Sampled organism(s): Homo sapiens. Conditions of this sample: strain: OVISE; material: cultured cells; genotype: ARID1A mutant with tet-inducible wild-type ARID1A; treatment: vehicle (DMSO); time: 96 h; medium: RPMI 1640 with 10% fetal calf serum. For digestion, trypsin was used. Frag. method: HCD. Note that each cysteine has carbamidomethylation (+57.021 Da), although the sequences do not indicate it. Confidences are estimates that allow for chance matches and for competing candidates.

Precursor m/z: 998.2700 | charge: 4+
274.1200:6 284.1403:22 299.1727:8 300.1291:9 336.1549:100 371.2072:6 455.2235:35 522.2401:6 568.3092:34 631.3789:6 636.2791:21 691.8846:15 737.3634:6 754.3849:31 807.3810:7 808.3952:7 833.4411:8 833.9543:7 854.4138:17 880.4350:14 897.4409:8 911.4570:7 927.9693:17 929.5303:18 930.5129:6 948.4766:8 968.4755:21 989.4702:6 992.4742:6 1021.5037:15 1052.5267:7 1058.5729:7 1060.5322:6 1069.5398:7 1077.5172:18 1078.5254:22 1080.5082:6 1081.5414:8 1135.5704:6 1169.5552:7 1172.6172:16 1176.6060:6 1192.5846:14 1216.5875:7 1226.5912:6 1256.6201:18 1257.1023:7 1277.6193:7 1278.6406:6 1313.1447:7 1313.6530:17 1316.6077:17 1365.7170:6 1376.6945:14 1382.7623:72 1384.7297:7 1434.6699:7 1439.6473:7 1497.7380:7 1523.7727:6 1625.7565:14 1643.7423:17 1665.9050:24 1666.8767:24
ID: GAGNPQASTLALQSNITQCLLGQPWPLNEAQVQASVVK with an M+1 precursor (0.85)
Formula: C173H282N50O56S
Intensity explained: 28%
Bond coverage: 10 of 37
Species: Homo sapiens
Neutral mass: 3989.051 Da (M+1 peak)
Residues the ladder does not order: G1-N4, P5-L10, L12-I16, T17-Q23, P24-W25, P26-L27, A30-V32, Q33-K38
Annotation: 1382.76 is y13, 1665.91 is y15, 968.48 is b11, 929.53 is y9, 1172.62 is y11, 691.88 is y13++, 1192.58 is b13-NH3, 300.13 is b4, 897.44 is b10, 833.44 is y15++, 299.17 is int. LGQ, 1058.57 is y10, 1523.77 is b16, 1278.64 is b14-H2O, 1365.72 is y13-NH3, 631.38 is y6, 737.36 is int. PWPLNE